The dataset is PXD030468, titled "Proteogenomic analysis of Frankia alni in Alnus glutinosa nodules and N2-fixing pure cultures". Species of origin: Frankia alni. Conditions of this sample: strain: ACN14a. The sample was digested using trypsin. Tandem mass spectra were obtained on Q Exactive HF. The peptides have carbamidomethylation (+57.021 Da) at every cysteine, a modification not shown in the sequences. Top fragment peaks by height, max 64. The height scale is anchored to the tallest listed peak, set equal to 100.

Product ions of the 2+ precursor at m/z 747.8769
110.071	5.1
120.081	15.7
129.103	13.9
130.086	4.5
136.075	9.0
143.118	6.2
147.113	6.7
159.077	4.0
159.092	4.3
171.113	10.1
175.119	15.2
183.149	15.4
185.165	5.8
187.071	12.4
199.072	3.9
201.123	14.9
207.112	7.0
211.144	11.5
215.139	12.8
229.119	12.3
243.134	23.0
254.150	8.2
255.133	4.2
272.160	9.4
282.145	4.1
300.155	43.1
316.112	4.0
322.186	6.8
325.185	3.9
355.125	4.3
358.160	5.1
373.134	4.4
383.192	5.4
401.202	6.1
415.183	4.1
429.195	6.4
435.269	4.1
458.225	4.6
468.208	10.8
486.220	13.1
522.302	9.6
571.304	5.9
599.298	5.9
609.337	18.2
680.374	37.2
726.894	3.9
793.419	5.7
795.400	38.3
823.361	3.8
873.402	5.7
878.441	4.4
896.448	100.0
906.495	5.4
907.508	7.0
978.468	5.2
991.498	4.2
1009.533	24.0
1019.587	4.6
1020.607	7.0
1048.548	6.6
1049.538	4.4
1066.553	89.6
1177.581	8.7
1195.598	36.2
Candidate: ADIEGLTDASSLFR [0.99]
Modified residues: none
Precursor error: +2.0 ppm
Cleavages seen: 12 of 13
Taxon: Frankia alni
Observed mass: 1493.739 Da
Annotated peaks: y8 at 896.448; y10 at 1066.553; b3 at 300.155; y7 at 795.400; y6 at 680.374; y11 at 1195.598; y9 at 1009.533; internal IE at 243.134; y5 at 609.337; F immonium at 120.081; y1 at 175.119; internal SL at 201.123; b5 at 486.220; internal LT at 215.139; b2 at 187.071; internal DI at 229.119; b5-H2O at 468.208; internal GL at 171.113; y4 at 522.302; a3 at 272.160; y11-H2O at 1177.581; y2 at 322.186; y10-H2O at 1048.548; b4 at 429.195; internal GL-CO at 143.118; a4 at 401.202; b6 at 599.298; internal DIE at 358.160; a5 at 458.225; y8-H2O at 878.441; y10-NH3 at 1049.538; y3 at 435.269; b3-H2O at 282.145; internal DIEG at 415.183; a2 at 159.077